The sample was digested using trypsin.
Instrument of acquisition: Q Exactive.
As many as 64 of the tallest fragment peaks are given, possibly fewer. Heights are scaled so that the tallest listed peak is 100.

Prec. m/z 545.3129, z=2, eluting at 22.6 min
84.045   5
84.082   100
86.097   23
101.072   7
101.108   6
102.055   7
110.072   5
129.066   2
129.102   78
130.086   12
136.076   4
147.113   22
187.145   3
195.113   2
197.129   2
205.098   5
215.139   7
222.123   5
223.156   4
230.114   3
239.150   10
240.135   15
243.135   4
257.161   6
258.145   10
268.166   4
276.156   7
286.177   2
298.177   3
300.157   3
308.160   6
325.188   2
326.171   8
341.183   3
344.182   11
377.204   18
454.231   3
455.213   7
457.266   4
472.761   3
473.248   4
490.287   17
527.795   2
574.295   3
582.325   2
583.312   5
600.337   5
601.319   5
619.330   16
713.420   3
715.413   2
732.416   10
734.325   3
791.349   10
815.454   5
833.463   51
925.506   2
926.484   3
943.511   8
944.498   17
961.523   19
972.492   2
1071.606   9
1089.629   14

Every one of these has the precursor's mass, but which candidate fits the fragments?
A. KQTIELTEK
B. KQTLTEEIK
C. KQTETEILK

A, peptide KQTIELTEK. b and y ions matched to peaks: 12 for A, 7 for B and 6 for C.

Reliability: very strong
Annotation:
  147.11 y1
  276.16 y2
  377.20 y3
  490.29 y4
  619.33 y5
  732.42 y6
  833.46 y7
  961.52 y8
  257.16 b2
  600.34 b5
  713.42 b6
  943.51 b8
  129.10 y1-H2O
  130.09 y1-NH3
  258.15 y2-H2O
  601.32 y5-H2O
  815.45 y7-H2O
  944.50 y8-NH3
  239.15 b2-H2O
  240.14 b2-NH3
  341.18 b3-NH3
  582.33 b5-H2O
  583.31 b5-NH3
  925.51 b8-H2O
  926.48 b8-NH3
  101.11 a1
  187.15 TI-CO internal
  197.13 TI-H2O internal
  215.14 TI internal
  230.11 QT internal
  243.14 IE internal
  326.17 TIE-H2O internal
  344.18 TIE internal
  457.27 TIEL internal
  84.05 imm E-H2O
  84.08 imm K-NH3
  86.10 imm L/I
  101.07 imm Q
  102.06 imm E